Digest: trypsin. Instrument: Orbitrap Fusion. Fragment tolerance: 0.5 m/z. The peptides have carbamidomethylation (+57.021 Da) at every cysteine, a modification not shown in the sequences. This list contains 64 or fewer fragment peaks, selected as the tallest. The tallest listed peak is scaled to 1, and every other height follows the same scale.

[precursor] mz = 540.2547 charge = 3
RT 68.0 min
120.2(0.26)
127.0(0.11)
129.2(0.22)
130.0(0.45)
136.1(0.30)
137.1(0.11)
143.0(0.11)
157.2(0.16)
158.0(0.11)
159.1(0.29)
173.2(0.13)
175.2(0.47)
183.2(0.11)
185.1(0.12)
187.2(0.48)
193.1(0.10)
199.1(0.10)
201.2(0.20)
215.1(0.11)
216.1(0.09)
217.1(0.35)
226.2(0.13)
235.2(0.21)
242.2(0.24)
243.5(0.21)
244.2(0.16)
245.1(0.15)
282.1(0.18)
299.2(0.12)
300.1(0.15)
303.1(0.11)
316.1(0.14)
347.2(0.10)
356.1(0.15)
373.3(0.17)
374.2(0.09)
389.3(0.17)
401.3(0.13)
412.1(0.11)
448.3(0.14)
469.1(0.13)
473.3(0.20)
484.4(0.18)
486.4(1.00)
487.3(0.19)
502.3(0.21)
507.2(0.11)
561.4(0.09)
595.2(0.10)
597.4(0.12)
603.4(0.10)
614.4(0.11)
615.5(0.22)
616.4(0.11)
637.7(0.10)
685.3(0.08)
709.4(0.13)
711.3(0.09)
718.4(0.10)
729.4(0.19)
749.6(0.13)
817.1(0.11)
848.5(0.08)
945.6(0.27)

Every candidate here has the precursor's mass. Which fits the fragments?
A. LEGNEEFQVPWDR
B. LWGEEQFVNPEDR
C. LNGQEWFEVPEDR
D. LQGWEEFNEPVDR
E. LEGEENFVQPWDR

(D)
Matched fragment ions of the b and y series: 4 for A, 7 for B, 3 for C, 9 for D and 3 for E.

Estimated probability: 99%
Peak identities:
120.2 immonium F
157.2 y1-H2O
159.1 immonium W
175.2 y1
242.2 b2
299.2 b3
389.3 y3
486.4 y4
487.3 y4 13C
597.4 b5-NH3 or y5-H2O
614.4 b5
615.5 y5
616.4 y5 13C
729.4 y6